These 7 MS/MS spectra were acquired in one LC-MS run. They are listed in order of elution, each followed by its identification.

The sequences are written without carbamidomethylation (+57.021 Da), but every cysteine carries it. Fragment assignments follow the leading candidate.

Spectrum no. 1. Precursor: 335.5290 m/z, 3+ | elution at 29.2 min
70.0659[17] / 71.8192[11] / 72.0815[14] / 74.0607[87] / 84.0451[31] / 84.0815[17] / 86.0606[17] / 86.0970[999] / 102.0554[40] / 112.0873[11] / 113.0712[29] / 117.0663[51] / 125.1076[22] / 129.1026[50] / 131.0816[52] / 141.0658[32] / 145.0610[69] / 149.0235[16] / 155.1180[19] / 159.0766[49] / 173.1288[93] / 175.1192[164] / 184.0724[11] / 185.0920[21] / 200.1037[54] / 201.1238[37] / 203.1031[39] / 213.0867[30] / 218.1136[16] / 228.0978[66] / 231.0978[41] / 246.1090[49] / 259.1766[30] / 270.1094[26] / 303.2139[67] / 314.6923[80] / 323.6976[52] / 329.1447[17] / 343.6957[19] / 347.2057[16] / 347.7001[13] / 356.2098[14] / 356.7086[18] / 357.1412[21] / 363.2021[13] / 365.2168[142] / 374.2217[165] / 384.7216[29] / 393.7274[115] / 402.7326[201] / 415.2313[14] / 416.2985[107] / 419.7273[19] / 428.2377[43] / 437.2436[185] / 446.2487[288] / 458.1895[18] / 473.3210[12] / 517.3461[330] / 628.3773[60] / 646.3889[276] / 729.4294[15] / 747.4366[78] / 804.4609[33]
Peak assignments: y1 +R = 175.1192 | y2 +K = 303.2139 | y3 +L = 416.2985 | y4 +T = 517.3461 | y4^2+ = 259.1766 | y5 +E = 646.3889 | y5^2+ = 323.6976 | y6 +T = 747.4366 | y6^2+ = 374.2217 | y7 +G = 804.4609 | y7^2+ = 402.7326 | y8^2+ +S = 446.2487 | b2 +LS = 201.1238 | y5-18 = 628.3773 | y5-18^2+ = 314.6923 | y6-18 = 729.4294 | y6-18^2+ = 365.2168 | y7-18^2+ = 393.7274 | y8-18^2+ = 437.2436 | a2 = 173.1288 | SG-28 internal = 117.0663 | GT-28 internal = 131.0816 | GT-18 internal = 141.0658 | SG internal = 145.0610 | GT internal = 159.0766 | TE-28 internal = 203.1031 | TE-18 internal = 213.0867 | SGT-18 internal = 228.0978 | TE internal = 231.0978 | SGT internal = 246.1090 | T immonium = 74.0607 | E-18 immonium = 84.0451 | K-17 immonium = 84.0815 | L/I immonium = 86.0970 | E immonium = 102.0554 | R-17 immonium = 112.0873
Putative peptide: LSGTETLKR (near certain)

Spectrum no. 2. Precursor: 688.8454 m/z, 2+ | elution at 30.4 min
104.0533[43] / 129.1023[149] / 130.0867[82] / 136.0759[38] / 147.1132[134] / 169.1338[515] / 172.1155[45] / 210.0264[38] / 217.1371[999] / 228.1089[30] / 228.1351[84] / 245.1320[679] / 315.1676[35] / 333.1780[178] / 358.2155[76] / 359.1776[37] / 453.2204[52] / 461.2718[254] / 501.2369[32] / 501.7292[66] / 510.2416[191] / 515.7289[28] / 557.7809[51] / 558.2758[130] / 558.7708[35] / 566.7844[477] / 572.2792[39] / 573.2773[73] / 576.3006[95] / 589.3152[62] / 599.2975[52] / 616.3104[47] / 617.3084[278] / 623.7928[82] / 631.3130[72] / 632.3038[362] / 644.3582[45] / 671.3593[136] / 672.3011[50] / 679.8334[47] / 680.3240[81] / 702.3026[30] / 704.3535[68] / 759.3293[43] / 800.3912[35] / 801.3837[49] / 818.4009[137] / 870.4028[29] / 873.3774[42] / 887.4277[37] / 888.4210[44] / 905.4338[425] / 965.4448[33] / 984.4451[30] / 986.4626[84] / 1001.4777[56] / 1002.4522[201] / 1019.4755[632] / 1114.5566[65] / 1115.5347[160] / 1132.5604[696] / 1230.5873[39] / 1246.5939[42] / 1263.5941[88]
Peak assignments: y1 +K = 147.1132 | y3 +GE = 333.1780 | y4 +K = 461.2718 | y5 +D = 576.3006 | y6 +Q = 704.3535 | y7 +N = 818.4009 | y8 +S = 905.4338 | y8^2+ = 453.2204 | y9 +N = 1019.4755 | y9^2+ = 510.2416 | y10 +L = 1132.5604 | y10^2+ = 566.7844 | y11 +M = 1263.5941 | y11^2+ = 632.3038 | b2 +IM = 245.1320 | b3 +L = 358.2155 | b11 = 1230.5873 | y1-18 = 129.1023 | y1-17 = 130.0867 | y3-18 = 315.1676 | y7-18 = 800.3912 | y8-18 = 887.4277 | y9-17 = 1002.4522 | y9-18^2+ = 501.2369 | y9-17^2+ = 501.7292 | y10-18 = 1114.5566 | y10-17 = 1115.5347 | y10-18^2+ = 557.7809 | y10-17^2+ = 558.2758 | y11-17^2+ = 623.7928 | a2 = 217.1371 | LN internal = 228.1351 | MLN internal = 359.1776 | M immonium = 104.0533
Putative peptide: IMLNSNQDKGEK (near certain)

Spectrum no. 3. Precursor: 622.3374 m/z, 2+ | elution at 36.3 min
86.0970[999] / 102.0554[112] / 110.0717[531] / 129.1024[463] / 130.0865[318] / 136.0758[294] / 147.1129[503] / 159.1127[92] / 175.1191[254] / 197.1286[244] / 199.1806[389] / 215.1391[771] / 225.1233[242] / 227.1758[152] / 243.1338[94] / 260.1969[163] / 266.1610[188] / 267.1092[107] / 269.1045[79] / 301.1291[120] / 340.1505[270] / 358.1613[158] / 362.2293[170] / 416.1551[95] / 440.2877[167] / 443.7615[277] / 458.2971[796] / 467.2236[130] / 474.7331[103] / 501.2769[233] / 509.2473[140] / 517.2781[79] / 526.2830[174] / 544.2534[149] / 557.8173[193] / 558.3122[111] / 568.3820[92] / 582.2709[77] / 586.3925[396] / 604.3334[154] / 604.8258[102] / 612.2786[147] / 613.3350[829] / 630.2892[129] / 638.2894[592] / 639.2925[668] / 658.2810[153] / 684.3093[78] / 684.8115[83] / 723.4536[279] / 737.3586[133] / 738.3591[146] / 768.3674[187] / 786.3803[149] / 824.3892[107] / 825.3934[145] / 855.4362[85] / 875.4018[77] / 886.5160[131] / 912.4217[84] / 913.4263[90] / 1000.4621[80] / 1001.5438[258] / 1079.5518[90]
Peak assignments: y1 +K = 147.1129 | y2 +I = 260.1969 | y4 +PT = 458.2971 | y5 +K = 586.3925 | y6 +H = 723.4536 | y6^2+ = 362.2293 | y7 +Y = 886.5160 | y7^2+ = 443.7615 | y8 +D = 1001.5438 | y8^2+ = 501.2769 | y9^2+ +L = 557.8173 | b2 +EL = 243.1338 | b3 +D = 358.1613 | b5 +YH = 658.2810 | b6 +K = 786.3803 | y1-18 = 129.1024 | y1-17 = 130.0865 | y4-18 = 440.2877 | y5-18 = 568.3820 | b2-18 = 225.1233 | b3-18 = 340.1505 | b6-18 = 768.3674 | b9-18 = 1079.5518 | a1 = 102.0554 | a2 = 215.1391 | a5 = 630.2892 | prec-18^2+ = 613.3350 | HK internal = 266.1610 | YH internal = 301.1291 | DYH internal = 416.1551 | DYHK internal = 544.2534 | L/I immonium = 86.0970 | H immonium = 110.0717 | Y immonium = 136.0758
Putative peptide: ELDYHKPTIK (near certain)

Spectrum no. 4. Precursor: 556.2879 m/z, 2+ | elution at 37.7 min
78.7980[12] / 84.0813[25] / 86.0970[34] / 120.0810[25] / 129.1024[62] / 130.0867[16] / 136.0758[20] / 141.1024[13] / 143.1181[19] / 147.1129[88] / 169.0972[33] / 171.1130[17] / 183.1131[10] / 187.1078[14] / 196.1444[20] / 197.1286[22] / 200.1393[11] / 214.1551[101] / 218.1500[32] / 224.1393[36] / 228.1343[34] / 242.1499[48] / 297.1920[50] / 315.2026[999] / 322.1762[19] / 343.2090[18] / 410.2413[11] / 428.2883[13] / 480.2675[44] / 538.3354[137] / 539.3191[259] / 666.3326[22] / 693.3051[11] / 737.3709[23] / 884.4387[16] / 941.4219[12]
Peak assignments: y3 +PAR = 343.2090 | y4 +H = 480.2675 | y6 +AD = 666.3326 | y7 +A = 737.3709 | y8 +F = 884.4387 | b2 +LN = 228.1343 | a2 = 200.1393 | L/I immonium = 86.0970 | F immonium = 120.0810
Putative peptide: LNFAADHPAR (very likely)

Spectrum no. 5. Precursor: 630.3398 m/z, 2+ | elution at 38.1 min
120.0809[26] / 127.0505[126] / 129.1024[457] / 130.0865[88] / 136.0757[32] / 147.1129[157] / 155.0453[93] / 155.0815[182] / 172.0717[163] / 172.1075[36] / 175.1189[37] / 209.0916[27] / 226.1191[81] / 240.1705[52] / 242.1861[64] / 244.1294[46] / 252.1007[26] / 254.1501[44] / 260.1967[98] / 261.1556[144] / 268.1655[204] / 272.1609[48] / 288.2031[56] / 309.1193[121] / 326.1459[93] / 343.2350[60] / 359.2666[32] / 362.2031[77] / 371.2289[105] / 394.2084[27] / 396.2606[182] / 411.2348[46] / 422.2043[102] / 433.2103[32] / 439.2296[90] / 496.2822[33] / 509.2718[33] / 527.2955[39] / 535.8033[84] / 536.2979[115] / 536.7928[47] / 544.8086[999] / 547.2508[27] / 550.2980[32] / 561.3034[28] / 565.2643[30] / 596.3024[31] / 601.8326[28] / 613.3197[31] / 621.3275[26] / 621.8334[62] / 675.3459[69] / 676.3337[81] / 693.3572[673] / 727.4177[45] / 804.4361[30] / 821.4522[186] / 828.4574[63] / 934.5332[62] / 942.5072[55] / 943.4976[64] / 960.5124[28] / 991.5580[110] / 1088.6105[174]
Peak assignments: y1 +K = 147.1129 | y2 +N = 261.1556 | y3 +T = 362.2031 | y4 +F = 509.2718 | y5 +S = 596.3024 | y6 +P = 693.3572 | y7 +K = 821.4522 | y8 +L = 934.5332 | y9 +G = 991.5580 | y9^2+ = 496.2822 | y10 +P = 1088.6105 | y10^2+ = 544.8086 | y11^2+ +N = 601.8326 | b2 +GN = 172.0717 | b4 +PG = 326.1459 | b5 +L = 439.2296 | y1-18 = 129.1024 | y1-17 = 130.0865 | y2-17 = 244.1294 | y6-18 = 675.3459 | y6-17 = 676.3337 | y10-18^2+ = 535.8033 | y10-17^2+ = 536.2979 | b2-17 = 155.0453 | b3-17 = 252.1007 | b4-17 = 309.1193 | b5-17 = 422.2043 | b6-17 = 550.2980 | a5 = 411.2348 | prec-17^2+ = 621.8334 | PG internal = 155.0815 | LK internal = 242.1861 | PGL internal = 268.1655 | PGLK internal = 396.2606 | PSFT internal = 433.2103 | PSFTN internal = 547.2508 | F immonium = 120.0809
Putative peptide: GNPGLKPSFTNK (near certain)

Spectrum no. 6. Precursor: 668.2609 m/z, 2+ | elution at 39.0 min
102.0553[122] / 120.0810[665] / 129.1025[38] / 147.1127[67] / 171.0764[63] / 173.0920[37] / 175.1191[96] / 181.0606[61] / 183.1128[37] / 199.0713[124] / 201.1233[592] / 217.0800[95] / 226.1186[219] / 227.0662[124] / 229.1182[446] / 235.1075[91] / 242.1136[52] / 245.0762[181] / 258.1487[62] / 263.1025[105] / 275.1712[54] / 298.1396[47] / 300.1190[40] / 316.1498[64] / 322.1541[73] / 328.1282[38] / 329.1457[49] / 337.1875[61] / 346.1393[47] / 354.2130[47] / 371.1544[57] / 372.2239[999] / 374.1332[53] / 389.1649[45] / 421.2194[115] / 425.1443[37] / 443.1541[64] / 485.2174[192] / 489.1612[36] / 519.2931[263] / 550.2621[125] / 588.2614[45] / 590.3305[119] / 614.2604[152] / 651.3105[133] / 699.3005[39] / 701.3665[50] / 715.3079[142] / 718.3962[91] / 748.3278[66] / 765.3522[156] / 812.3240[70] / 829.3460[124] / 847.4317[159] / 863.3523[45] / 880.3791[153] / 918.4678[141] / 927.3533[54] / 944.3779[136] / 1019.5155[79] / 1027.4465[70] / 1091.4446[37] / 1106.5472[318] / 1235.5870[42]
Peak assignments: y1 +R = 175.1191 | y2 +M[Oxidation] = 322.1541 | y3 +Y = 485.2174 | y4 +E = 614.2604 | y5 +T = 715.3079 | y6 +N = 829.3460 | y7 +D = 944.3779 | y8 +F = 1091.4446 | b2 +ED = 245.0762 | y3-64 = 421.2194 | y4-64 = 550.2621 | y5-64 = 651.3105 | y6-64 = 765.3522 | y6-17 = 812.3240 | y7-64 = 880.3791 | y7-17 = 927.3533 | y8-64 = 1027.4465 | b2-18 = 227.0662 | b3-18 = 374.1332 | b4-18 = 489.1612 | a1 = 102.0553 | a2 = 217.0800 | F immonium = 120.0810
Putative peptide: EDFDNTEYM[Oxidation]R (near certain)
Probable second peptide in the scan: VESTAEQAFPQK (2+, m/z 667.83): y1 = 147.1127 | b2 = 229.1182 | y2 = 275.1712 | b3 = 316.1498 | y3 = 372.2239 | y4 = 519.2931 | y5 = 590.3305 | y7 = 847.4317 | y8 = 918.4678 | y9 = 1019.5155 | y10 = 1106.5472 | y11 = 1235.5870

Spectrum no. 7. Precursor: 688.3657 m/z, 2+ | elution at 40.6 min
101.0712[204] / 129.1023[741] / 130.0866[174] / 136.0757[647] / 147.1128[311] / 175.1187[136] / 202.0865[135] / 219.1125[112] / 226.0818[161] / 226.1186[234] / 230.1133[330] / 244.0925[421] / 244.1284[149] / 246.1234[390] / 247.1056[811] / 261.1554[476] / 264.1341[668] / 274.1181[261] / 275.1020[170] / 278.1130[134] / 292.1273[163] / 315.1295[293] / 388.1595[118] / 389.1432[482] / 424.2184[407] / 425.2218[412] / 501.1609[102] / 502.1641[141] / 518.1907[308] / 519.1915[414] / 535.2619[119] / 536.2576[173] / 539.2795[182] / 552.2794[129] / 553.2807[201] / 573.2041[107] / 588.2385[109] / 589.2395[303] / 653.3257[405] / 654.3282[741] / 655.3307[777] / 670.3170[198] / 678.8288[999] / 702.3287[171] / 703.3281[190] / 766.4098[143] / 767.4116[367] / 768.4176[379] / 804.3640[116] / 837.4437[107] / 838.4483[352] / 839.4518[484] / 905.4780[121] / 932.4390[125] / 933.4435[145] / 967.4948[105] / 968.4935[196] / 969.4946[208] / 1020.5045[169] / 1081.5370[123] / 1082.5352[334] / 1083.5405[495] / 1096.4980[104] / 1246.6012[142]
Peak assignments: y1 +K = 147.1128 | y9 = 905.4780 | y10 +D = 1020.5045 | y1-18 = 129.1023 | y1-17 = 130.0866
Putative peptide: INKDGEVLMATGK (very likely)

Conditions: Sampled organism(s): Segatella baroniae B14. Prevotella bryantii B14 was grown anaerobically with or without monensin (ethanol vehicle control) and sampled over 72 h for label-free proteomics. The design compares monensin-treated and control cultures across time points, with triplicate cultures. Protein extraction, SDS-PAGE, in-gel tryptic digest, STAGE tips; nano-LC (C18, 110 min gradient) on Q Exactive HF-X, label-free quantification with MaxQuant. Sample details: strain: B14; material: cells; medium: M2-B. Proteins were digested with trypsin. For these spectra the fragmentation method was HCD.